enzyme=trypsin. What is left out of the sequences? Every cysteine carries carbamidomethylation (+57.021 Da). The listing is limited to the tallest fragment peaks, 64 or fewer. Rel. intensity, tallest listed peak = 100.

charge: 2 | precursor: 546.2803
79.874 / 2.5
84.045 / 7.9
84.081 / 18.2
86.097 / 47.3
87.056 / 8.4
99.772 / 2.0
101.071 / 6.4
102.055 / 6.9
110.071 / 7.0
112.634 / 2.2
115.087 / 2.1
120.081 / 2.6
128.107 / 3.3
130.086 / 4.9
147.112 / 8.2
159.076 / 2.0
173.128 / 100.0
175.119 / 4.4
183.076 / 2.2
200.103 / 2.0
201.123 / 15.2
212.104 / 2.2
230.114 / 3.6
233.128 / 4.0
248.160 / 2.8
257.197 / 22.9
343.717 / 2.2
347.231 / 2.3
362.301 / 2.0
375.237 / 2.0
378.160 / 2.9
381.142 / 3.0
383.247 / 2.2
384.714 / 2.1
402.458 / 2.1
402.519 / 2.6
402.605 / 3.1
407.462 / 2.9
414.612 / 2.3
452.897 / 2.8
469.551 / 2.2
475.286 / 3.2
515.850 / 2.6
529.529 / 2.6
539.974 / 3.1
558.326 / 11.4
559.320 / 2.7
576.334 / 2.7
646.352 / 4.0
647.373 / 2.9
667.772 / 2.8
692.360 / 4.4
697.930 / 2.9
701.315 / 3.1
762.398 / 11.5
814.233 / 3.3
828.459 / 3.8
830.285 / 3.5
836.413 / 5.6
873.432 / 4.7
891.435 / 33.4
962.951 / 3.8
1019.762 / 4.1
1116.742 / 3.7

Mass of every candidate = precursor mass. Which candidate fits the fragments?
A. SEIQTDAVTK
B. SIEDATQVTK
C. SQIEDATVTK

B; SIEDATQVTK. Matching the b and y ions to the spectrum gives 4 for A, 9 for B and 3 for C.

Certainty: almost certain
Annotated peaks:
- 84.045: E-18 immonium
- 84.081: K-17 immonium
- 86.097: L/I immonium
- 101.071: Q immonium
- 102.055: E immonium
- 130.086: y1-17
- 147.112: y1
- 173.128: a2
- 201.123: b2
- 212.104: internal-TQ-18
- 230.114: internal-TQ
- 248.160: y2
- 347.231: y3
- 475.286: y4
- 558.326: y5-18
- 576.334: y5
- 647.373: y6
- 762.398: y7
- 873.432: y8-18
- 891.435: y8